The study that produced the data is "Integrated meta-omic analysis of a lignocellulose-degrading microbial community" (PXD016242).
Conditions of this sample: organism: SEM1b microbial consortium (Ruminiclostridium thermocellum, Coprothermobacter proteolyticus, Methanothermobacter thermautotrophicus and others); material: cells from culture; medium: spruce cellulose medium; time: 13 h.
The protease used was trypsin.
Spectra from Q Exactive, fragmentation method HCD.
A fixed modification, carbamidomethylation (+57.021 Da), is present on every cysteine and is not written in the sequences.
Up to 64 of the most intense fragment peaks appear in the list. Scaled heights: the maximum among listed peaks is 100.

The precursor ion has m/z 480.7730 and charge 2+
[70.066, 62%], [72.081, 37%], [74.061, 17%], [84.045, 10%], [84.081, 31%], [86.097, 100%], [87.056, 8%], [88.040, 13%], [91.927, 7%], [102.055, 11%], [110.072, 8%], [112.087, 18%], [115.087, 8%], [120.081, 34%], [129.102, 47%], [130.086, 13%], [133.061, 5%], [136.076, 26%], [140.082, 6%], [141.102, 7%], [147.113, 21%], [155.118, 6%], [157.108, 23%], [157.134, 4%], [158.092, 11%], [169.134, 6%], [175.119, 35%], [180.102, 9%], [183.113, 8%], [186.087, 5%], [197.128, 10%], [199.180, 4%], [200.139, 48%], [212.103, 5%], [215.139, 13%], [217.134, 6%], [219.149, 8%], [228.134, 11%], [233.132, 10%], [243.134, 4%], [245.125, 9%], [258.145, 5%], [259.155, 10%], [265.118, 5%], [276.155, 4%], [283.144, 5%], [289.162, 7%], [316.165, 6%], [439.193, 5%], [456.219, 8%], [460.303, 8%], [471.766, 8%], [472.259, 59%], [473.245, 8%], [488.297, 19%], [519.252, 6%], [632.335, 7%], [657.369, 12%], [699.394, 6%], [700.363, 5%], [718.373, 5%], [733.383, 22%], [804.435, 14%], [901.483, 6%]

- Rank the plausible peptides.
  RFALPNSR, probability 99%

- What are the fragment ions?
  P immonium at 70.066, L/I immonium at 86.097, N immonium at 87.056, R-NH3 immonium at 112.087, F immonium at 120.081, y1-H2O at 157.108, y1-NH3 at 158.092, y1 at 175.119, y2-NH3 at 245.125, y4-NH3 at 456.219, a4 at 460.303, precursor-H2O++ at 471.766, precursor-NH3++ at 472.259, y4 at 473.245, b4 at 488.297, y6 at 657.369, b6 at 699.394, y7 at 804.435

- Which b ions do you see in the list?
  b4 and b6.